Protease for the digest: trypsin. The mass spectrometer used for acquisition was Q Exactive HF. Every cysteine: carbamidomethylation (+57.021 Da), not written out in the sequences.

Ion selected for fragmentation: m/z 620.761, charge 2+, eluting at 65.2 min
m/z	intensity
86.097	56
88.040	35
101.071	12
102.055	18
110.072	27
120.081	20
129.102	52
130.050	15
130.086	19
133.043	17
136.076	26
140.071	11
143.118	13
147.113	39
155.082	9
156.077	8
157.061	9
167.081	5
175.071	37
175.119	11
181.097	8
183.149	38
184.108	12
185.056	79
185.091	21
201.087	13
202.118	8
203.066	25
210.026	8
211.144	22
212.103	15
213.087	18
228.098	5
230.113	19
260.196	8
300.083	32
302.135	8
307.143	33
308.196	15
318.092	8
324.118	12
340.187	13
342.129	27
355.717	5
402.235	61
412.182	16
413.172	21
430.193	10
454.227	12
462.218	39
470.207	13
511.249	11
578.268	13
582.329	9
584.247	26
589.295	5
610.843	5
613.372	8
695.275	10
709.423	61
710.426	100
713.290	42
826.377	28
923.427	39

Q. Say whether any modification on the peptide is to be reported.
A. No modifications to list.

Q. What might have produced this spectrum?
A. DSDPLENYCK
Match probability: 99%
Other possibilities: none

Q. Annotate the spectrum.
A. b2-H2O at 185.06, imm(L/I) at 86.10, y1-H2O at 129.10, y5 at 713.29, y1 at 147.11, y7 at 923.43, y7²⁺ at 462.22, internal-PL-CO at 183.15, a2 at 175.07, a1 at 88.04, y2 at 307.14, b3-H2O at 300.08, y6 at 826.38, imm(Y) at 136.08, y4 at 584.25, b2 at 203.07, internal-PL at 211.14, internal-DP-CO at 185.09, y1-NH3 at 130.09, imm(E) at 102.06, internal-DP at 213.09, imm(C(cam)) at 133.04, y3 at 470.21, internal-PLE at 340.19, internal-PLEN at 454.23, y5-H2O at 695.28, b3 at 318.09

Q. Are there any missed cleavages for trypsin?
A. None were missed.

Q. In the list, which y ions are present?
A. y1, y2, y3, y4, y5, y6 and y7.

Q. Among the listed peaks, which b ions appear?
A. b2 and b3.

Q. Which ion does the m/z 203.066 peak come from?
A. At m/z 203.066: b2, corresponding to the first 2 residues (DS), charge 1+.